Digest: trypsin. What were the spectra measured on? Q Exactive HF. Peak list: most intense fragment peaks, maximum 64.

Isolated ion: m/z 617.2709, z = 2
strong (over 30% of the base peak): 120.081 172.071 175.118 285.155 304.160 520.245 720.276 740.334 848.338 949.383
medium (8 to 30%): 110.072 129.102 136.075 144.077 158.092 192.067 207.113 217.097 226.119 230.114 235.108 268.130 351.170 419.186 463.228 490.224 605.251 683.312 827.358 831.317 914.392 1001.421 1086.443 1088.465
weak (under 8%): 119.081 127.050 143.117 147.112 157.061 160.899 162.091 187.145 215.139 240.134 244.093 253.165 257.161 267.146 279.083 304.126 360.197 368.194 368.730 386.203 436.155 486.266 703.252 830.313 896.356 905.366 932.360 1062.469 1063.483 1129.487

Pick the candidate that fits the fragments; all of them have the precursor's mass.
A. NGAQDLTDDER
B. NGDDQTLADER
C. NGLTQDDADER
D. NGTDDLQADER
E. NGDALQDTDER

C = NGLTQDDADER. b and y ions matched in the spectrum: 5 for A, 6 for B, 12 for C, 6 for D and 6 for E.

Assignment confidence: 99%
Peak annotations:
a2	144.077
y1-NH3	158.092
b2	172.071
y1	175.118
internal LT-CO	187.145
internal LT	215.139
internal TQ	230.114
internal QD	244.093
a3	257.161
b3-H2O	267.146
b3-NH3	268.130
b3	285.155
y2	304.160
b4-H2O	368.194
b4	386.203
y3	419.186
y4	490.224
y5	605.251
y6-NH3	703.252
y6	720.276
y7-NH3	831.317
y7	848.338
y8-NH3	932.360
y8	949.383
y9	1062.469
Likely also present: FSSSSGYGGGSSR [z=2] - b2 235.108, y5 463.228, y6 520.245, y7 683.312, y8 740.334, y9 827.358, y10 914.392, y11 1001.421